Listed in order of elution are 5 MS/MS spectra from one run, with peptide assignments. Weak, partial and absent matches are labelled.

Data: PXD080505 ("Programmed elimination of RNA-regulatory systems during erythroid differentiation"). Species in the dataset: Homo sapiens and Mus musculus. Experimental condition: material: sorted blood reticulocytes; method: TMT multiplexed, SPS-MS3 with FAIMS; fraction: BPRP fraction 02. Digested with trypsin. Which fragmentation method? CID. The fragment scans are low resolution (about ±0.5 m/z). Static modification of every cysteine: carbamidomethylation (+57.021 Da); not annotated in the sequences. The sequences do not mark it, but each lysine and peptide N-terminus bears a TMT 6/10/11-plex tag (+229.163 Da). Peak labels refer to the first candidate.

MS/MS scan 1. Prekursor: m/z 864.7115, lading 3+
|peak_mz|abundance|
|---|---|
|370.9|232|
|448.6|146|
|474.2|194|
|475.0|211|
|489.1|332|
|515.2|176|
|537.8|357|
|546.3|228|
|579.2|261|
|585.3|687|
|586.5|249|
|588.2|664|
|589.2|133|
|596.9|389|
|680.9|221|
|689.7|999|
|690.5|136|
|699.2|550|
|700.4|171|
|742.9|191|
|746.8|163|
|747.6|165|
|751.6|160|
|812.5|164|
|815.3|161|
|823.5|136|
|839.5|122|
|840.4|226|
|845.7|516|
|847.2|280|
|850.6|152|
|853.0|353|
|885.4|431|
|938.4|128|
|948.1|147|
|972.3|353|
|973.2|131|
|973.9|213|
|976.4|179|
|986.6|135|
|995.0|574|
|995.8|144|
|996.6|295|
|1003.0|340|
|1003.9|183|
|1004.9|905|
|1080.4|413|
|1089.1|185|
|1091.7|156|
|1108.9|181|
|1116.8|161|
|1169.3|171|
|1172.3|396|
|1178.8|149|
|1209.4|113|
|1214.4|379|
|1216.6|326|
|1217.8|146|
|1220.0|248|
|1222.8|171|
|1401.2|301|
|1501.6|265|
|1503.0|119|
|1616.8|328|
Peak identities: 585.3 y5 | 699.2 y6 | 885.4 y8 | 972.3 y9 | 579.2 y11²⁺ | 1214.4 y12 | 1501.6 y15 | 751.6 y15²⁺ | 1616.8 y16 | 1003.0 y19²⁺ | 1089.1 y21²⁺ | 588.2 b4 | 976.4 b7 | 489.1 b7²⁺ | 546.3 b8²⁺ | 596.9 b9²⁺ | 689.7 b11²⁺ | 746.8 b13²⁺ | 1004.9 b18²⁺ | 1116.8 b20²⁺ | 1209.4 b22²⁺ | 680.9 b11-H2O²⁺ | 938.4 b17-H2O²⁺ | 589.2 b4 13C | 700.4 y6 13C | 973.2 y9 13C
Proposed peptide: GEGDHNHDTGEGGQSGENPQQGR [0.99]
Calculated monoisotopic mass: 2591.1184 Da; Intensity explained: 51%; Cleavages seen: 14 of 22; Order not shown by the fragments: G1-E2, G3-D4, H5-H7, G10-E11, G16-E17, P19-Q20, Q21-G22

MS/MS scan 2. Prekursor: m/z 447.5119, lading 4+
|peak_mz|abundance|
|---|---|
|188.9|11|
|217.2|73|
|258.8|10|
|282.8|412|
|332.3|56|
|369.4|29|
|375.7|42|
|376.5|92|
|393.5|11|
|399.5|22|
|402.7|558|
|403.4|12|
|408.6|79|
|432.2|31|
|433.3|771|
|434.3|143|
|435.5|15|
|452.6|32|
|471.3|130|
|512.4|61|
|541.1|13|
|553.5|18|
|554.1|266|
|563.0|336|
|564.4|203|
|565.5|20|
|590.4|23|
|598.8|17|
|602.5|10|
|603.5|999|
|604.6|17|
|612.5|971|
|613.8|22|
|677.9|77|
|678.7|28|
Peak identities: 376.5 y1 | 433.3 y2 | 217.2 y2²⁺ | 564.4 y3 | 282.8 y3²⁺ | 332.3 y4²⁺ | 512.4 b8²⁺ | 563.0 b9²⁺ | 612.5 b10²⁺ | 554.1 b9-H2O²⁺ | 603.5 b10-H2O²⁺ | 434.3 y2 13C | 565.5 y3 13C
Proposed peptide: SVTHANALTVMGK [0.90]
Calculated monoisotopic mass: 1786.0177 Da; Intensity explained: 78%; Cleavages seen: 5 of 12; Order not shown by the fragments: S1-L8

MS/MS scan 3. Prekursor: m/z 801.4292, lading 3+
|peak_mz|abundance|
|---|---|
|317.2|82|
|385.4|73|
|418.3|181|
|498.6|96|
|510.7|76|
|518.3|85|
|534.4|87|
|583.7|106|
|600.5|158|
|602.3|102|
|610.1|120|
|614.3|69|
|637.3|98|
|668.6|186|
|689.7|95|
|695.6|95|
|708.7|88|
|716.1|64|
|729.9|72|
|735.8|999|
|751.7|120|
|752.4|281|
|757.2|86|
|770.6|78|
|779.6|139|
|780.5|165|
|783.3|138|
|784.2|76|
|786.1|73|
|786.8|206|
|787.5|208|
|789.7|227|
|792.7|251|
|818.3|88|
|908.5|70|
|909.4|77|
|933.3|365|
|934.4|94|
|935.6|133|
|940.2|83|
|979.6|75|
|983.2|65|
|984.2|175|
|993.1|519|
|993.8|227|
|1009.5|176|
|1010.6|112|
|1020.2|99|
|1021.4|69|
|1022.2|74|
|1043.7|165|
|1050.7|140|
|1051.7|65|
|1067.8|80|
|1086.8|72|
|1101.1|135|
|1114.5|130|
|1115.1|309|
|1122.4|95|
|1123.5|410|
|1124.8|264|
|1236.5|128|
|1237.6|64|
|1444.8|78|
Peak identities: 385.4 y3 | 1067.8 y10 | 534.4 y10²⁺ | 735.8 y14²⁺ | 792.7 y15²⁺ | 993.1 y19²⁺ | 1043.7 y20²⁺ | 317.2 b1 | 418.3 b2 | 602.3 b4 | 818.3 b6 | 933.3 b7 | 510.7 b8²⁺ | 1236.5 b10 | 668.6 b11²⁺ | 1009.5 b18²⁺ | 1114.5 b20²⁺ | 637.3 y5-NH3 | 908.5 y8-NH3 | 979.6 y9-NH3 | 935.6 y18-H2O²⁺ | 984.2 y19-H2O²⁺ | 934.4 b7 13C | 1237.6 b10 13C
Proposed peptide: STPSSEDSSEVAALSALRPLR [0.99]
Calculated monoisotopic mass: 2401.2652 Da; Intensity explained: 46%; Cleavages seen: 10 of 20; Order not shown by the fragments: P3-S4, S5-E6, S9-E10, A12-R18, P19-L20

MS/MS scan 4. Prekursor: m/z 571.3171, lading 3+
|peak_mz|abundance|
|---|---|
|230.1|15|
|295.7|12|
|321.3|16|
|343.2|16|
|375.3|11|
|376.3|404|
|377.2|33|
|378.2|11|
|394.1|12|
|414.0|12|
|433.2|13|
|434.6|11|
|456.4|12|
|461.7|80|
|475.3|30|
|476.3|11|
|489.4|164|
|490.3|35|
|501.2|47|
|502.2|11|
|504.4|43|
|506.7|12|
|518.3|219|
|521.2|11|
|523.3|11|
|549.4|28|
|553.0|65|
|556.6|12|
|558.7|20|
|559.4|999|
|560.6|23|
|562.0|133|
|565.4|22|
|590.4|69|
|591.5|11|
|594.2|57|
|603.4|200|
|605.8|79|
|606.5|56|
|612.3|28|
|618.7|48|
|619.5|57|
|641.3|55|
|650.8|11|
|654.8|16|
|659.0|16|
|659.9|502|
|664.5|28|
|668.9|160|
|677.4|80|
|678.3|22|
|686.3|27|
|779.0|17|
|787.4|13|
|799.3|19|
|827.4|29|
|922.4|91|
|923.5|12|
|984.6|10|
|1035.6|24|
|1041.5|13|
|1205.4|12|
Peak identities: 376.3 y1 | 489.4 y2 | 590.4 y3 | 677.4 y4 | 641.3 y9²⁺ | 922.4 b6 | 461.7 b6²⁺ | 562.0 b8²⁺ | 612.3 b9²⁺ | 668.9 b10²⁺ | 603.4 b9-H2O²⁺ | 659.9 b10-H2O²⁺ | 565.4 precursor-H2O³⁺ | 377.2 y1 13C | 490.3 y2 13C | 591.5 y3 13C | 678.3 y4 13C | 923.5 b6 13C
Proposed peptide: MALDDM[Oxidation]ISTLK [0.95]
Calculated monoisotopic mass: 1710.9302 Da; Intensity explained: 49%; Cleavages seen: 6 of 10; Order not shown by the fragments: M1-A2, L3-M6

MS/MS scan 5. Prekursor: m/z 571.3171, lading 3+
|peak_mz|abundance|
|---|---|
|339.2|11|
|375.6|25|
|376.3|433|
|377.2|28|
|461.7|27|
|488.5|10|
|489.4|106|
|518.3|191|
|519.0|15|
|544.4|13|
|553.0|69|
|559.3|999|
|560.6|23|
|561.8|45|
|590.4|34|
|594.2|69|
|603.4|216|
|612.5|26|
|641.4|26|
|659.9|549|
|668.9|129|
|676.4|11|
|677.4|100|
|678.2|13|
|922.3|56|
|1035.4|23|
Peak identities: 376.3 y1 | 489.4 y2 | 590.4 y3 | 677.4 y4 | 676.4 b4 | 922.3 b6 | 1035.4 b7 | 518.3 b7²⁺ | 561.8 b8²⁺ | 612.5 b9²⁺ | 553.0 b8-H2O²⁺ | 603.4 b9-H2O²⁺ | 659.9 b10-H2O²⁺ | 678.2 y4 13C
Proposed peptide: M[Oxidation]ALDDMISTLK [0.70]; MALDDM[Oxidation]ISTLK [0.25]